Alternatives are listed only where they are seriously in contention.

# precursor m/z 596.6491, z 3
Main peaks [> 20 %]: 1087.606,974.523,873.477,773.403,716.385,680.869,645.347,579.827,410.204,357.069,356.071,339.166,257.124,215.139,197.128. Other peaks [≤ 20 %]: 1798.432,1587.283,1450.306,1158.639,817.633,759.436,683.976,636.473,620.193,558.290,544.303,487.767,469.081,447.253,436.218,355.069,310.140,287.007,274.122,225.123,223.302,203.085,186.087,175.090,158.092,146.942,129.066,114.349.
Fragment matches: 447.253 (y4) | 759.436 (y7 +LAQ) | 873.477 (y8 +N) | 974.523 (y9 +T) | 487.767 (y9^2+) | 1087.606 (y10 +L) | 544.303 (y10^2+) | 1158.639 (y11 +A) | 579.827 (y11^2+) | 645.347 (y12^2+ +M) | 680.869 (y13^2+ +A) | 716.385 (y14^2+ +A) | 773.403 (y15^2+ +N) | 558.290 (y5-NH3) | 225.123 (b2-H2O) | 339.166 (b3-H2O) | 410.204 (b4-H2O) | 215.139 (a2) | 158.092 (int NA-CO) | 175.090 (int AM-CO) | 186.087 (int NA) | 203.085 (int AM) | 257.124 (int NAA) | 274.122 (int AAM)
Sequence: EINAAMALTNLAQGKDK
Posterior probability: 99%
PTMs: none | Formula: C75H130N22O26S | Share of listed intensity explained: 71% | Cleavages seen: 10 of 16 | Taxon: Homo sapiens | Observed mass: 1786.925 Da

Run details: The specimen is from Homo sapiens. The peptides come from proteins digested with trypsin. The experiment used HCD for fragmentation.